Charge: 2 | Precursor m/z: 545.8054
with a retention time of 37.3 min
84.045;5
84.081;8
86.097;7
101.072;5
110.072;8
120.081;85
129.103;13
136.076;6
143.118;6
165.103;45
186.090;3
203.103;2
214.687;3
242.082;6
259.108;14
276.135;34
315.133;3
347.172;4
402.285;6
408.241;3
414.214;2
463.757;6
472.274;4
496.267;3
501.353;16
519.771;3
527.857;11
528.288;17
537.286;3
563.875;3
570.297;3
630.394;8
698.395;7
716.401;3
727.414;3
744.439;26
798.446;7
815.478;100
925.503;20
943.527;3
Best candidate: FQANEVRKV, probability 0.99
PTMs: none
Theoretical neutral mass: 1089.5931 Da
Matched intensity: 67%
Peak annotations: {"84.045": "immonium E-H2O", "84.081": "immonium K-NH3", "101.072": "immonium Q", "120.081": "immonium F", "259.108": "b2-NH3", "276.135": "b2", "315.133": "int ANE", "347.172": "b3", "402.285": "y3", "408.241": "y7++", "414.214": "b7-H2O++", "463.757": "y8-NH3++", "472.274": "y8++", "501.353": "y4", "537.286": "precursor-NH3++", "630.394": "y5", "727.414": "y6-NH3", "744.439": "y6", "798.446": "y7-NH3", "815.478": "y7", "943.527": "y8"}

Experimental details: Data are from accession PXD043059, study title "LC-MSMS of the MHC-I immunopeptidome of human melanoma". Material from Homo sapiens was analysed. Recorded for this sample: extract: MHC class I immunoprecipitated peptides. Measurement was carried out with no protease digestion. Spectrometer: orbitrap.